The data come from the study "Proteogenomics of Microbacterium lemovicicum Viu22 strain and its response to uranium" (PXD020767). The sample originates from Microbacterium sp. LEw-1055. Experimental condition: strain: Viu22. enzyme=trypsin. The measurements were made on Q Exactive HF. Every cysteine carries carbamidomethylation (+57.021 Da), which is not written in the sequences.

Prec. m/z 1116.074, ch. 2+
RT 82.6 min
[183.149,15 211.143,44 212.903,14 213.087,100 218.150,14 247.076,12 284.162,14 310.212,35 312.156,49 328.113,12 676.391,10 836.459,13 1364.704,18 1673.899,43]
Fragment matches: internal-PDV = 312.156; y16 = 1673.899; internal-VPL = 310.212; y13 = 1364.704; y2 = 218.150; y8 = 836.459; b2 = 247.076; internal-DPD = 328.113
Candidate: MDPDVPLVVSEVNPHAIAEAK
Conf.: 0.90
Mods: none
Monoisotopic mass: 2230.1304 Da
Share of listed intensity explained: 50%
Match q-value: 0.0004
Precursor neutral mass: 2230.133 Da